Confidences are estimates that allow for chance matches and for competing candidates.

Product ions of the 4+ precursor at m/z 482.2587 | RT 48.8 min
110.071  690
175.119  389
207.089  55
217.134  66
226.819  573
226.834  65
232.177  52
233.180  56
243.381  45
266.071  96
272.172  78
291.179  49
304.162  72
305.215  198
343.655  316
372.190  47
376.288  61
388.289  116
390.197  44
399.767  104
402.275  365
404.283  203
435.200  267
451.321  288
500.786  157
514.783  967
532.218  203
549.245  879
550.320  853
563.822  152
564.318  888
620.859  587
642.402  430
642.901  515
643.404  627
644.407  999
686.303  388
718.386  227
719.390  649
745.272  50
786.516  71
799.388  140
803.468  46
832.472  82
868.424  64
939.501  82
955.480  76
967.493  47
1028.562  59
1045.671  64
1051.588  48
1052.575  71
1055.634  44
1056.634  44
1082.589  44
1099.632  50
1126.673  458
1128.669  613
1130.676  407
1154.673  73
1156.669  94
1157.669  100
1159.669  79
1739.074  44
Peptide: [+304.2071]-RHPFEGVLHNMER
Estimated probability: 0.99
Competing matches: none
Monoisotopic mass: 1925.0015 Da | Precursor error: +2.2 ppm | Matched intensity: 39% | Cleavages seen: 8 of 12
Fragment assignments:
ion	m/z
b6 2+	514.78
b7 2+	564.32
y4	549.25
imm(H)	110.07
b8 2+	620.86
y1	175.12
y5	686.30
y5 2+	343.66
y3	435.20
y4-NH3	532.22
intact tag	305.22
y6	799.39
y8	955.48
y2	304.16
b6	1028.56
b2-NH3 2+	291.18

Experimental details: Peptides were produced with trypsin as the protease. Acquired on Orbitrap Fusion Lumos.